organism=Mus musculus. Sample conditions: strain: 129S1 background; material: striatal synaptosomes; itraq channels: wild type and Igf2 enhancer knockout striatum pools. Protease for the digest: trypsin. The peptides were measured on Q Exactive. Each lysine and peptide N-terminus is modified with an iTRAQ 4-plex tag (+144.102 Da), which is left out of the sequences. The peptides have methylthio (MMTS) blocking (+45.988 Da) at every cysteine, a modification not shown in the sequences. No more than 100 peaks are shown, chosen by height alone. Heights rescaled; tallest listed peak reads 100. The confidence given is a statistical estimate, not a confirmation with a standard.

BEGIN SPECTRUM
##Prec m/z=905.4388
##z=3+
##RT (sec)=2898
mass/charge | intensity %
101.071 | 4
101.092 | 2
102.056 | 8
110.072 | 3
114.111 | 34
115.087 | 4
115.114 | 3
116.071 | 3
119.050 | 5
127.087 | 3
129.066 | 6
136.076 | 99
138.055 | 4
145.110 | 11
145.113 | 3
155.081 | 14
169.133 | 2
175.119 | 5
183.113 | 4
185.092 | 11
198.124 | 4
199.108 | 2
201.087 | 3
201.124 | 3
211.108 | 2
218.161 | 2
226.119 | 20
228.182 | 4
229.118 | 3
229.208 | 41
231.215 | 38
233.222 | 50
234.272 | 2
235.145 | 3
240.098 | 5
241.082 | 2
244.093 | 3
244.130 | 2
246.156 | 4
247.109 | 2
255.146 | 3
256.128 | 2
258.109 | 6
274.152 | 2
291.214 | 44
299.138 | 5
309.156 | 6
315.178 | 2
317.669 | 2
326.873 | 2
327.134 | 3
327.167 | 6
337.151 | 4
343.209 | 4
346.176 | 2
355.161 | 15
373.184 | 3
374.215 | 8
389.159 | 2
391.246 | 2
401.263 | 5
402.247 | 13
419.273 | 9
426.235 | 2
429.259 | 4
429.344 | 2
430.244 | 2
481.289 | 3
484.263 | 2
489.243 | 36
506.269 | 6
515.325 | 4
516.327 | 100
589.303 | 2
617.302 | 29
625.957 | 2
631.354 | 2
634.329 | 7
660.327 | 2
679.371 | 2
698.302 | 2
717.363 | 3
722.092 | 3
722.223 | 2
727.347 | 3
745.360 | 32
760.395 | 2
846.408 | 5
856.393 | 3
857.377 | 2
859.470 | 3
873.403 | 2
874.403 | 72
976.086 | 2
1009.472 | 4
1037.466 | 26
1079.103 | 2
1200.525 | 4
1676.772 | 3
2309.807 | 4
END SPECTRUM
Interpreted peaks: y1 +K at 291.214, y2 +Q at 419.273, y3 +P at 516.327, y4 +D at 631.354, y5 +E at 760.395, y6 +V at 859.470, b1 +T at 246.156, b2 +Q at 374.215, b3 +D at 489.243, b4 +Q at 617.302, b5 +Q at 745.360, b6 +E at 874.403, b7 +Y at 1037.466, b8 +Y at 1200.525, y2-H2O at 401.263, y2-NH3 at 402.247, b5-H2O at 727.347, b6-H2O at 856.393, b6-NH3 at 857.377, a1 at 218.161, a4 at 589.303, a5 at 717.363, a6 at 846.408, a7 at 1009.472, int. PG-CO at 127.087, int. GA at 129.066, int. PG at 155.081, int. VT-H2O at 183.113, int. PQ-CO at 198.124, int. TP at 199.108, int. AE at 201.087, int. VT at 201.124, int. EV-H2O at 211.108, int. PQ at 226.119, int. EV at 229.118, int. QE-H2O at 240.098, int. QD at 244.093, int. TPG at 256.128, int. QE at 258.109, int. YY-CO at 299.138, int. YY at 327.134, int. TPGA at 327.167, int. PGAE at 355.161, imm Q at 101.071, imm E at 102.056, imm Y at 136.076, intact tag at 145.110, reporter at 114.111, reporter at 115.114
Proposed sequence: TQDQQEYYVTTPGAEVEDPQK
Confidence: 99%
Close rivals: none found
Mods: only the fixed ones; Mass error: -0.6 ppm; Bond coverage: 14 of 20; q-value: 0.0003; From protein: Ankyrin-2 (Ank2, Q8C8R3); Location: 3708-3728; Protein's organism: Mus musculus; Measured neutral mass: 2713.295 Da